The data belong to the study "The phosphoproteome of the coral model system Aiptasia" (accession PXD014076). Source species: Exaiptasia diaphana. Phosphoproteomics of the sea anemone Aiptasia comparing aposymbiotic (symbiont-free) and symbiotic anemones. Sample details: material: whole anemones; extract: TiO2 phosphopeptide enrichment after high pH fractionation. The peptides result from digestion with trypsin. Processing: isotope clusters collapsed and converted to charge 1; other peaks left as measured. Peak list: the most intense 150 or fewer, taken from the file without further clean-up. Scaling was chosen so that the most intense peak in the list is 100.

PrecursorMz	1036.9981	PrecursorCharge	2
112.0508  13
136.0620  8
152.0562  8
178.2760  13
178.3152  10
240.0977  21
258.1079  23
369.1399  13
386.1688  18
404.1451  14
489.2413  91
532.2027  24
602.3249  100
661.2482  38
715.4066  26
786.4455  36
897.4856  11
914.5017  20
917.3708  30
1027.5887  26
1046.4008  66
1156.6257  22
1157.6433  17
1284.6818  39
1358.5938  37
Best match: (-17.03)-QYEQEQQELQAIINNNK, 0.99
Calculated mass: 2071.9811 Da
Precursor error: +0.3 ppm
Explained intensity: 89%
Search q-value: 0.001
Measured neutral mass: 2071.982 Da
Order not shown by the fragments: Q1-E3, N14-K17
Fragment matches: 240.0977 int EQ-H2O, 258.1079 int EQ, 386.1688 int QEQ, 404.1451 b(3), 489.2413 y(4), 532.2027 b(4), 602.3249 y(5), 661.2482 b(5), 715.4066 y(6), 786.4455 y(7), 897.4856 y(8)-NH3, 914.5017 y(8), 917.3708 b(7), 1027.5887 y(9), 1046.4008 b(8), 1156.6257 y(10), 1284.6818 y(11), 1358.5938 b(11)